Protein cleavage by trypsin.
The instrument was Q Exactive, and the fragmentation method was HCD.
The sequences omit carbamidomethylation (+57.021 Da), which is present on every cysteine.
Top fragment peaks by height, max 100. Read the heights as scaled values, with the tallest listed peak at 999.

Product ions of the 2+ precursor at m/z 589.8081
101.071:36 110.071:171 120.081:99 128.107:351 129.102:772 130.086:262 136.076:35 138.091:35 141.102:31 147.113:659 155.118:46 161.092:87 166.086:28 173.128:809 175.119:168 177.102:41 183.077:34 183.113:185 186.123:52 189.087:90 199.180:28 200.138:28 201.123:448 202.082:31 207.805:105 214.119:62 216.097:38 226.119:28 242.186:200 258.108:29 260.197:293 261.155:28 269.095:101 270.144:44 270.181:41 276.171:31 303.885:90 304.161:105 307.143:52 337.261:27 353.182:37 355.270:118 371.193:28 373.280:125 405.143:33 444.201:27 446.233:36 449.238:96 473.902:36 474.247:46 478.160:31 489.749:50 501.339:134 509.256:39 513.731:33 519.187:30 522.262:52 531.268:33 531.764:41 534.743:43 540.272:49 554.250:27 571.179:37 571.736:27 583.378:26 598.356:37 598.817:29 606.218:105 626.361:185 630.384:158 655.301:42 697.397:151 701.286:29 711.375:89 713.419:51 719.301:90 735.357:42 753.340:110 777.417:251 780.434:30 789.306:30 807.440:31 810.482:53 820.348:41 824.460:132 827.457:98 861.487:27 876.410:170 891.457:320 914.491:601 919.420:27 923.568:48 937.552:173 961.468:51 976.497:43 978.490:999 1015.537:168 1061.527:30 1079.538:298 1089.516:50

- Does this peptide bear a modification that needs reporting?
  Yes, this peptide has oxidation on M5.

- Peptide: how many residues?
  Number of residues: 10.

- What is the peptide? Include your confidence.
    VTSNM(ox)EQIIK, probability 99%

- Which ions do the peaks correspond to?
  [(147.113, "y1"), (260.197, "y2"), (373.280, "y3"), (501.339, "y4"), (630.384, "y5"), (777.417, "y6"), (891.457, "y7"), (446.233, "y7^2"), (978.490, "y8"), (489.749, "y8^2"), (1079.538, "y9"), (540.272, "y9^2"), (201.123, "b2"), (919.420, "b8"), (129.102, "y1-H2O"), (130.086, "y1-NH3"), (242.186, "y2-H2O"), (355.270, "y3-H2O"), (713.419, "y6-CH4SO"), (827.457, "y7-CH4SO"), (914.491, "y8-CH4SO"), (961.468, "y8-NH3"), (1015.537, "y9-CH4SO"), (1061.527, "y9-H2O"), (531.268, "y9-H2O^2"), (531.764, "y9-NH3^2"), (183.113, "b2-H2O"), (270.144, "b3-H2O"), (789.306, "b7-NH3"), (173.128, "a2"), (161.092, "internal TS-CO"), (189.087, "internal TS"), (202.082, "internal SN"), (258.108, "internal EQ"), (353.182, "internal EQI-H2O"), (371.193, "internal EQI"), (405.143, "internal M(ox)EQ"), (478.160, "internal SNM(ox)E"), (519.187, "internal NM(ox)EQ"), (101.071, "Q immonium")]

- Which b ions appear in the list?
  b2 and b8.

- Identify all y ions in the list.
  y1, y2, y3, y4, y5, y6, y7, y8 and y9.